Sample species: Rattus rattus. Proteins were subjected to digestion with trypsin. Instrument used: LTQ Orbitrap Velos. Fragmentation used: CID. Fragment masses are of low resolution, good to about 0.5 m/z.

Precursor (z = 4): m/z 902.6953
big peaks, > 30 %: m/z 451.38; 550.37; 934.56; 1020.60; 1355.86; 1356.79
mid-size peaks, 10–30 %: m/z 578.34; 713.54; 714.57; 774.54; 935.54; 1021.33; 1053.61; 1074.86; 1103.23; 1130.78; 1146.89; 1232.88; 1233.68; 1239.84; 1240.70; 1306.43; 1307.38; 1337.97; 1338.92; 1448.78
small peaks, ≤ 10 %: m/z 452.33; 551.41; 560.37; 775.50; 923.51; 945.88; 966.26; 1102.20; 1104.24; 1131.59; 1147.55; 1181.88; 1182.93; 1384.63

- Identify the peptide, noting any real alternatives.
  {"(itraq8)-DSAPVC(cam)PVDASGC(cam)FTEEVTHFVGQYVK(itraq8)": "99%"}

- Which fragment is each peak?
  y1 451.38 | y1 13C 452.33 | y2 or a3 550.37 | b3-H2O 560.37 | b3 578.34 | y3 713.54 | y3 13C 714.57 | b5 774.54 | b5 13C 775.50 | b6 934.56 | b6 13C 935.54 | y22+++ 945.88 | y15++ 1074.86 | y16++ 1103.23 | b8 1130.78 | b8 13C 1131.59 | y17++ 1146.89 | b20++ 1232.88 | y19++ 1239.84 | b21++ 1306.43 | y21++ 1337.97 | b22++ 1355.86 | b23++ 1384.63